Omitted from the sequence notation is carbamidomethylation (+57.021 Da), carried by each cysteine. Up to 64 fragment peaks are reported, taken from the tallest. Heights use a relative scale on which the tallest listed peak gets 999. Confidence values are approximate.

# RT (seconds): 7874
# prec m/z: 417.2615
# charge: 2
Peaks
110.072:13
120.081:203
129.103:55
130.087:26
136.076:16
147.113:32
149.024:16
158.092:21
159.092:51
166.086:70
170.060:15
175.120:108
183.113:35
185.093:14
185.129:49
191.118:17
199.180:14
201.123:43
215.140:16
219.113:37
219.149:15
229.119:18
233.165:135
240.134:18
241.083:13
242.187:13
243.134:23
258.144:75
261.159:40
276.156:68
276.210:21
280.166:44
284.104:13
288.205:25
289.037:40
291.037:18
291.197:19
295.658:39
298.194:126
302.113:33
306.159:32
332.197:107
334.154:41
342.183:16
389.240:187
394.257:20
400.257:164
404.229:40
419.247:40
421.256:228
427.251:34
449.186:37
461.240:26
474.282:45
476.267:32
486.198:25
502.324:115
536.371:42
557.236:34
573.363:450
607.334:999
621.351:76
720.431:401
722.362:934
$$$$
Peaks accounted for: imm F (120.081), y1-H2O (129.103), y1-NH3 (130.087), y1 (147.113), a2 (233.165), y2-H2O (258.144), b2 (261.159), y2 (276.156), b3 (332.197), y3 (389.240), y4 (502.324), y5 (573.363), y6 (720.431)
Match: LFALLEK 99%
Calculated monoisotopic mass: 832.5058 Da
Bonds covered: 6 of 6
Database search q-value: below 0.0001
Observed mass: 832.508 Da

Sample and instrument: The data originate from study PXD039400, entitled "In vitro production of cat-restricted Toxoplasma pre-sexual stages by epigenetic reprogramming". The study covers Homo sapiens and Toxoplasma gondii RH. Sample conditions: strain: RH AP2XII-1 mAID / AP2XI-2 mAID; material: infected human foreskin fibroblast cells; genotype: AP2XII-1 and AP2XI-2 conditional double knockdown (auxin-inducible degron); treatment: indole-3-acetic acid (AP2 depletion); time: 48 h; medium: DMEM with 10% fetal bovine serum. Proteins were proteolysed with trypsin. Spectrometer: Q Exactive HF.